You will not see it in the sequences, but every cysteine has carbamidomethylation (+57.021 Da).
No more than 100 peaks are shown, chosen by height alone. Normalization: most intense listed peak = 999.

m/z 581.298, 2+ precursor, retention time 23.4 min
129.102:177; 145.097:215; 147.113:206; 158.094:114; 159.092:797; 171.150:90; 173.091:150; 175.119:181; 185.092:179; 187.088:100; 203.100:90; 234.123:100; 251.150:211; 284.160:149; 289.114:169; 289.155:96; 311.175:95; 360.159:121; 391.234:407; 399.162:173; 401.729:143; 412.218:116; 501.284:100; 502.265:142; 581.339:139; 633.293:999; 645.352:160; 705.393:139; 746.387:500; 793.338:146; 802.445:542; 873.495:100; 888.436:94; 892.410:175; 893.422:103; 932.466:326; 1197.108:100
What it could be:
1. SSNAPSVQPFK, almost certain
PTMs: none
Chemical formula: C51H80N14O17
Intensity explained: 29%
Backbone bonds with an ion: 5 of 10
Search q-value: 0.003
Measured neutral mass: 1160.581 Da
Residues the ladder does not order: S1-N3, S6-Q8, P9-F10
Fragment ions:
147.113: y1
391.234: y3
705.393: y6
802.445: y7
401.729: y7^2
289.114: b3
129.102: y1-H2O
501.284: y4-H2O
502.265: y4-NH3
284.160: internal-PSV
412.218: internal-PSVQ

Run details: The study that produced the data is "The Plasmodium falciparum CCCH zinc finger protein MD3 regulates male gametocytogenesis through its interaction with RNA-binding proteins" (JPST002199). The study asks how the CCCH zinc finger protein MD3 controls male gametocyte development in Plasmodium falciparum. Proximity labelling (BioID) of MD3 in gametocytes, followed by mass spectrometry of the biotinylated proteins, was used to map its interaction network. The sample: organism: Plasmodium falciparum. Digestion protease: trypsin. Which fragmentation method? HCD.